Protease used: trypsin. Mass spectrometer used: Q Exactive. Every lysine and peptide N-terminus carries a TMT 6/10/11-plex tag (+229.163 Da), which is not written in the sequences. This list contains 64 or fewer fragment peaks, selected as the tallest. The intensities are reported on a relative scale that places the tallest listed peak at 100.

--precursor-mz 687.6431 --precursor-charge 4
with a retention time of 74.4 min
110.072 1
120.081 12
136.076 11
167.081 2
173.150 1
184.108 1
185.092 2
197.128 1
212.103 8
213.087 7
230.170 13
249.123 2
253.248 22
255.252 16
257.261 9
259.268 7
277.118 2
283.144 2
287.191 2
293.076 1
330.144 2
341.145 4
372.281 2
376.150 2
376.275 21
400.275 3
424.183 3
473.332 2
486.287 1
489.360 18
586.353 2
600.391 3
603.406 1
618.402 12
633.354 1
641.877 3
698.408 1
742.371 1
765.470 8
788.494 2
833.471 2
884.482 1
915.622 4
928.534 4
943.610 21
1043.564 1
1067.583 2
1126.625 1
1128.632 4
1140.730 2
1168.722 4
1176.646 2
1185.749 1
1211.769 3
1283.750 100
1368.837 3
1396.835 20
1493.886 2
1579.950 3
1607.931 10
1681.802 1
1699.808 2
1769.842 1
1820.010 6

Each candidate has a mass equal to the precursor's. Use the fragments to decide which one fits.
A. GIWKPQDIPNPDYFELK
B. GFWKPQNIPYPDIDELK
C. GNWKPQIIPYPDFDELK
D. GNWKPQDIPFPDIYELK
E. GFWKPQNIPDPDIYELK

GIWKPQDIPNPDYFELK, option A. Looking at matched b and y ions, we get 16 for A, 4 for B, 5 for C, 4 for D and 4 for E.

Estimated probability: 99%
Assignments: 120.081: imm(F), 136.076: imm(Y), 184.108: int(PN-28), 185.092: int(PD-28), 212.103: int(PN), 213.087: int(PD), 230.170: tag ion, 249.123: int(FE-28), 277.118: int(FE), 287.191: b(1), 341.145: int(PQD), 372.281: a(2), 376.150: int(PDY), 376.275: y(1), 400.275: b(2), 424.183: int(PNPD), 489.360: y(2), 586.353: b(3), 600.391: y(3)-18, 618.402: y(3), 698.408: int(KPQD), 765.470: y(4), 915.622: a(4), 928.534: y(5), 943.610: b(4), 1043.564: y(6), 1140.730: a(6), 1168.722: b(6), 1283.750: b(7), 1368.837: a(8), 1396.835: b(8), 1493.886: b(9), 1607.931: b(10), 1820.010: b(12)